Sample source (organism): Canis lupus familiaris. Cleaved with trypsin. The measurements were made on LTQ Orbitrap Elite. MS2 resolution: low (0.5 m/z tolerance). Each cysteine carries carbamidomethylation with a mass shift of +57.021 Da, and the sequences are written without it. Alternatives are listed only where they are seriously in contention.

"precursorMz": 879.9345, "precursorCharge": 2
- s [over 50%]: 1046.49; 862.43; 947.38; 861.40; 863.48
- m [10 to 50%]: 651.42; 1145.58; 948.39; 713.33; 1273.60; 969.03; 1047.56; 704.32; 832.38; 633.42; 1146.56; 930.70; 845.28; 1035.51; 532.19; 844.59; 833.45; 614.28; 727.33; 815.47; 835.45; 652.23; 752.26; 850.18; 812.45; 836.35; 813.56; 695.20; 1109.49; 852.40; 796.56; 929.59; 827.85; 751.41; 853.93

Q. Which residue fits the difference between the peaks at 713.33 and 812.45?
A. The separation is 99.12, consistent with valine (V) at residue mass 99.07.

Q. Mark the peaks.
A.
y5 532.19
b7 614.28
y6 633.42
y7 704.32
b8 713.33
b9 812.45
y8 832.38
y17²⁺ 844.59
y9 947.38
y9 iso1 948.39
y10 1046.49
y10 iso1 1047.56
b12-NH3 1109.49
y11 1145.58
y11 iso1 1146.56
y12 1273.60

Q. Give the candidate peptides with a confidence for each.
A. AGASAQQVVDQATEAGQK
Probability correct: 0.99
Runners-up: none in contention